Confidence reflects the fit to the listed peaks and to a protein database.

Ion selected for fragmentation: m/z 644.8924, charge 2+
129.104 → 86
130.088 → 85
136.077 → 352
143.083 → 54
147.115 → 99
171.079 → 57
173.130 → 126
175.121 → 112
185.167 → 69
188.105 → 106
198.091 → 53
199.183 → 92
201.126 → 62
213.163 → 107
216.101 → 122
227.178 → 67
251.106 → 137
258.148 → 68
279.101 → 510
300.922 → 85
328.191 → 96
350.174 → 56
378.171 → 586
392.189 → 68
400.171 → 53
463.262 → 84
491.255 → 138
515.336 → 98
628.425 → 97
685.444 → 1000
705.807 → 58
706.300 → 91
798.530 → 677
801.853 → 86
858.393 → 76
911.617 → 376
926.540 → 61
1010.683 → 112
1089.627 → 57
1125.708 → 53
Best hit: YDVLIGINLLR
Certainty: high, 99%
Formula: C60H101N15O16
Precursor mass error: +11.8 ppm
Matched intensity: 76%
Backbone bonds with an ion: 8 of 10
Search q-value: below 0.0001
Precursor neutral mass: 1287.770 Da
Residues the ladder does not order: N8-L10
Assigned peaks: [(136.077, "imm Y"), (175.121, "y1"), (185.167, "int(VL-CO)"), (199.183, "int(LI-CO)"), (213.163, "int(VL)"), (227.178, "int(LI)"), (251.106, "a2"), (279.101, "b2"), (328.191, "int(DVL)"), (350.174, "a3"), (378.171, "b3"), (463.262, "a4"), (491.255, "b4"), (515.336, "y4"), (628.425, "y5"), (685.444, "y6"), (798.530, "y7"), (911.617, "y8"), (1010.683, "y9"), (1125.708, "y10")]

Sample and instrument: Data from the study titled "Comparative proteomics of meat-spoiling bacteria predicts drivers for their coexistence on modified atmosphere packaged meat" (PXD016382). Experimental condition: material: bacterial cells; medium: meat simulation medium; time: exponential growth phase. Cleavage enzyme: trypsin. Which instrument and fragmentation? Q Exactive HF-X and HCD.